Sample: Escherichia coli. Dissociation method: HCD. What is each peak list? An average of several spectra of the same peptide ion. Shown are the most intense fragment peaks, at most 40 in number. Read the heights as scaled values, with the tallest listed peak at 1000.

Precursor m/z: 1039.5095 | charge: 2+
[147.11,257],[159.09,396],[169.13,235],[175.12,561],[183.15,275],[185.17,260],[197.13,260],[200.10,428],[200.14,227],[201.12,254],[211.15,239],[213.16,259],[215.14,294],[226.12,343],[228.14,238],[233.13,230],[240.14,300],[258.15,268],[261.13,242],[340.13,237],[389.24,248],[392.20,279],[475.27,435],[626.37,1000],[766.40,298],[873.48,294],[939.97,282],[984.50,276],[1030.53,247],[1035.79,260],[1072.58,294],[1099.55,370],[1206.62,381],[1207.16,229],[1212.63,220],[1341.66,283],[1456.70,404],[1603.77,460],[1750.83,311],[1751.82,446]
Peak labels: 147.11: y1 +K, 389.24: y3 +LE, 766.40: y6 +FTE, 984.50: y8 +AF, 1099.55: y9 +D, 1212.63: y10 +L, 1341.66: y11 +E, 1456.70: y12 +D, 1603.77: y13 +F, 1750.83: y14 +F, 939.97: y15^2 +K, 200.10: b2 +AQ, 475.27: b4 +KF, 258.15: y2-H2O, 1030.53: p-H2O^2, 1751.82: y14 isotope
Shortlist:
#1 AQKFFDELDAFFTELEK (prob. 99%)
Modifications: none | Chemical formula: C98H140N20O30 | Calculated monoisotopic mass: 2077.0044 Da | Share of listed intensity explained: 41% | Protein: Cellulose biosynthesis protein BcsG (bcsG, P37659) | Protein's organism: Escherichia coli | Order taken from the database: A1-Q2, A10-F11, F12-E14, L15-E16